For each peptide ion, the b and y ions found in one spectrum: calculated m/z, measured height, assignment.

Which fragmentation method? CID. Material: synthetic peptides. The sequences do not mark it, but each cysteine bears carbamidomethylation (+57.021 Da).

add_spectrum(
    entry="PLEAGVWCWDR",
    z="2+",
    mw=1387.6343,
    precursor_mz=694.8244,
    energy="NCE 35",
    mz=[211.144, 290.146, 340.187, 411.224, 468.245, 476.225, 525.235, 567.314, 589.756, 636.256, 646.298, 753.393, 822.335, 913.424, 921.404, 978.425, 1049.462, 1099.503, 1178.505, 1214.530, 1291.589],
    intensity=[10, 3, 21, 19, 8, 10, 2, 34, 2, 31, 4, 11, 100, 5, 20, 65, 48, 3, 61, 10, 6],
    ann=["b2", "y2", "b3", "b4", "b5", "y3", "y8^2", "b6", "y9^2", "y4", "y10^2", "b7", "y5", "b8", "y6", "y7", "y8", "b9", "y9", "b10", "y10"]
)

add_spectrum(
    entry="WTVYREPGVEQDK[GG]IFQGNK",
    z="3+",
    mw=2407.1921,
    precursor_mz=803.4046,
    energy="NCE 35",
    mz=[261.156, 288.134, 297.156, 318.177, 353.698, 387.203, 418.208, 446.236, 466.735, 474.767, 495.246, 532.280, 544.780, 550.266, 593.304, 596.309, 609.301, 660.831, 673.330, 706.367, 710.365, 730.844, 738.876, 787.402, 835.410, 851.913, 908.455, 929.974, 932.462, 948.526, 981.989, 989.484, 1011.506, 1046.018, 1061.040, 1063.553, 1074.529, 1088.552, 1111.564, 1131.551, 1191.612, 1217.595, 1320.654, 1345.654, 1460.680, 1476.744],
    intensity=[3, 7, 2, 18, 2, 3, 2, 13, 4, 12, 4, 10, 7, 3, 58, 6, 11, 5, 15, 54, 13, 12, 10, 39, 41, 15, 28, 15, 8, 18, 21, 10, 23, 24, 100, 19, 9, 32, 34, 11, 8, 22, 8, 9, 12, 2],
    ann=["y2", "b2", "y5^2", "y3", "y6^2", "b3", "b6^2", "y4", "b7^2", "y7^2", "b8^2", "y8^2", "b9^2", "b4", "y5", "y9^2", "b10^2", "y10^2", "b11^2", "b5", "y11^2", "b12^2", "y12^2", "y13^2", "b6", "b13^2", "b14^2", "y15^2", "b7", "y7", "b15^2", "b8", "y16^2", "b16^2", "y17^2", "y8", "b17^2", "b9", "y18^2", "b18^2", "y9", "b10", "y10", "b11", "b12", "y12"]
)

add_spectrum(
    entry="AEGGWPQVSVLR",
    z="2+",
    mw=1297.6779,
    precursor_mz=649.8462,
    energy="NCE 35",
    mz=[258.108, 288.203, 315.130, 387.271, 399.745, 474.303, 492.785, 501.209, 549.806, 573.372, 614.328, 701.430, 726.321, 798.483, 825.389, 912.421, 984.562, 1011.489, 1041.584, 1098.605, 1124.573],
    intensity=[1, 2, 1, 3, 6, 13, 29, 24, 8, 3, 1, 2, 1, 100, 6, 2, 3, 2, 1, 5, 2],
    ann=["b3", "y2", "b4", "y3", "y7^2", "y4", "y8^2", "b5", "y10^2", "y5", "y11^2", "y6", "b7", "y7", "b8", "b9", "y8", "b10", "y9", "y10", "b11"]
)

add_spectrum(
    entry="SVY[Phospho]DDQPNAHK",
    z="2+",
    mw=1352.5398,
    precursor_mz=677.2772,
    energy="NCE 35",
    mz=[284.172, 355.209, 405.199, 430.137, 469.252, 545.164, 566.305, 584.227, 604.224, 633.761, 660.191, 694.363, 788.250, 809.390, 924.417, 999.346, 1070.383, 1167.447, 1207.442],
    intensity=[4, 3, 3, 15, 5, 14, 100, 95, 2, 4, 39, 13, 23, 20, 21, 1, 4, 29, 9],
    ann=["y2", "y3", "y7^2", "b3", "y4", "b4", "y5", "y9^2", "b10^2", "y10^2", "b5", "y6", "b6", "y7", "y8", "b8", "b9", "y9", "b10"]
)

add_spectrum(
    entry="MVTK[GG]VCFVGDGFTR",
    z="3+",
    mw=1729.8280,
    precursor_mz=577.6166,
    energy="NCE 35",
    mz=[175.119, 231.116, 276.167, 326.656, 332.164, 376.190, 417.204, 423.235, 449.725, 480.257, 490.738, 529.740, 540.272, 568.783, 595.283, 626.297, 652.305, 673.370, 700.343, 728.342, 750.867, 751.373, 778.865, 800.401, 833.401, 898.442, 980.469],
    intensity=[4, 11, 1, 2, 3, 5, 10, 11, 5, 8, 13, 14, 31, 10, 8, 3, 58, 12, 11, 2, 68, 100, 12, 14, 3, 6, 2],
    ann=["y1", "b2", "y2", "y6^2", "b3", "y7^2", "b6^2", "y3", "y8^2", "y4", "b7^2", "y9^2", "b8^2", "b9^2", "y5", "b10^2", "y6", "b5", "y11^2", "b12^2", "y12^2", "y7", "b13^2", "y13^2", "b6", "y8", "b7"]
)

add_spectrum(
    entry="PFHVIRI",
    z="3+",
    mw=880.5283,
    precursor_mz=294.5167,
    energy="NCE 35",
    mz=[191.597, 241.132, 245.128, 250.681, 288.203, 319.211, 375.724, 382.187, 392.745, 401.287, 481.256, 500.355],
    intensity=[20, 6, 1, 52, 25, 10, 4, 45, 100, 68, 3, 21],
    ann=["b3^2", "b4^2", "b2", "y4^2", "y2", "y5^2", "b6^2", "b3", "y6^2", "y3", "b4", "y4"]
)

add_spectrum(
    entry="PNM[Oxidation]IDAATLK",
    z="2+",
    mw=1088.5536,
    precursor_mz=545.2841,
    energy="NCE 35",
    mz=[212.103, 260.197, 309.676, 359.138, 361.245, 366.219, 432.282, 439.736, 472.222, 496.758, 503.319, 587.249, 618.346, 658.286, 729.324, 731.430, 830.371, 878.465, 943.455, 992.508],
    intensity=[28, 46, 1, 38, 24, 5, 22, 13, 32, 51, 100, 54, 84, 15, 7, 78, 41, 65, 20, 27],
    ann=["b2", "y2", "y6^2", "b3", "y3", "y7^2", "y4", "y8^2", "b4", "y9^2", "y5", "b5", "y6", "b6", "b7", "y7", "b8", "y8", "b9", "y9"]
)

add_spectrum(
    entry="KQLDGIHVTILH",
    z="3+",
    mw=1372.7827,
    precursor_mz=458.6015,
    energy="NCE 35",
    mz=[156.077, 242.150, 257.161, 269.161, 360.214, 370.245, 382.245, 396.722, 416.756, 445.266, 446.256, 483.293, 485.272, 496.780, 502.780, 542.293, 553.322, 559.322, 582.361, 609.864, 623.351, 655.377, 719.420, 792.436, 889.525, 1004.552],
    intensity=[47, 4, 2, 14, 59, 2, 16, 56, 2, 100, 44, 42, 31, 22, 13, 4, 33, 78, 55, 82, 84, 29, 12, 5, 2, 4],
    ann=["y1", "y4^2", "b2", "y2", "y6^2", "b3", "y3", "b7^2", "y7^2", "y8^2", "b8^2", "y4", "b4", "b9^2", "y9^2", "b5", "b10^2", "y10^2", "y5", "b11^2", "y11^2", "b6", "y6", "b7", "y8", "y9"]
)

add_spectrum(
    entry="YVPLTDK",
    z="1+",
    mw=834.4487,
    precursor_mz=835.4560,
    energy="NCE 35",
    mz=[363.187, 476.271, 573.324, 689.350],
    intensity=[8, 1, 100, 1],
    ann=["y3", "y4", "y5", "b6"]
)

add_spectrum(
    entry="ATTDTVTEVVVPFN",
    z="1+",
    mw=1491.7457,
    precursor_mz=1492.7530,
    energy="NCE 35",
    mz=[589.283, 819.373, 918.441, 1017.510, 1116.578, 1213.631, 1320.668, 1360.699],
    intensity=[3, 3, 15, 41, 100, 2, 2, 13],
    ann=["b6", "b8", "b9", "b10", "b11", "b12", "y12", "b13"]
)